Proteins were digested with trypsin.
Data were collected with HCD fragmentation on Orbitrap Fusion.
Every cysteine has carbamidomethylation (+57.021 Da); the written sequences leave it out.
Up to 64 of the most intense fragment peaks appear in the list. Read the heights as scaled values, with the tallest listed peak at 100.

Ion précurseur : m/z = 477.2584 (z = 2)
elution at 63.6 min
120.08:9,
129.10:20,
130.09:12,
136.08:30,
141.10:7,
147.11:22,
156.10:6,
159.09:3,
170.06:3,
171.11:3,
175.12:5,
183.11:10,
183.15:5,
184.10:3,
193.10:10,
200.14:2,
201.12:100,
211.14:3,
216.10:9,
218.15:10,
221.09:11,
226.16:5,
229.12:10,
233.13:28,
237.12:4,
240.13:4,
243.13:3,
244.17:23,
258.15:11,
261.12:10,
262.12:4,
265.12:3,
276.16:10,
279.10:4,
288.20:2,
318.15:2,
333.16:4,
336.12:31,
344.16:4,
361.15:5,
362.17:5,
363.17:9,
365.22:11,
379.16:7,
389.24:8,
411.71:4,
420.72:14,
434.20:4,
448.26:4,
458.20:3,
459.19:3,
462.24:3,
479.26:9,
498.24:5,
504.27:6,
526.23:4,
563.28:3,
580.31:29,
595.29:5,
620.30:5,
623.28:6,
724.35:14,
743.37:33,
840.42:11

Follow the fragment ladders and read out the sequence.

The neutral mass of the precursor (m/z 477.2584, 2+) is 952.502 Da.

The y ladder begins at 19.018 (water plus a proton) and is read from the C-terminus:
y1 147.11: +128.09 = K
y2 218.15: +71.04 = A
y3 365.22: +147.07 = F
y4 479.26: +114.04 = N
y5 580.31: +101.05 = T
y6 743.37: +163.06 = Y
y7 840.42: +97.05 = P
Going from the last y ion to the whole peptide (MH+): 113.09 = L/I

The match is the peptide IPYTNFAK. Its calculated mass is 952.502 Da. The masses do not tell L from I, so that choice is not read from the ladders.

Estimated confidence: very high, 99%
Assigned peaks: 120.08 = F immonium, 129.10 = y1-H2O, 130.09 = y1-NH3, 136.08 = Y immonium, 147.11 = y1, 183.15 = a2, 200.14 = y2-H2O, 201.12 = y2-NH3, 211.14 = b2, 216.10 = int(TN), 218.15 = y2, 233.13 = int(PY-CO), 237.12 = int(YT-CO), 240.13 = y4^2, 261.12 = int(PY), 262.12 = int(NF), 265.12 = int(YT), 333.16 = int(NFA), 344.16 = int(PYT-H2O), 361.15 = int(YTN-H2O), 362.17 = int(PYT), 363.17 = int(TNF), 365.22 = y3, 379.16 = int(YTN), 411.71 = y7-H2O^2, 420.72 = y7^2, 434.20 = int(TNFA), 462.24 = y4-NH3, 479.26 = y4, 526.23 = int(YTNF), 563.28 = y5-NH3, 580.31 = y5, 623.28 = int(PYTNF), 743.37 = y6, 840.42 = y7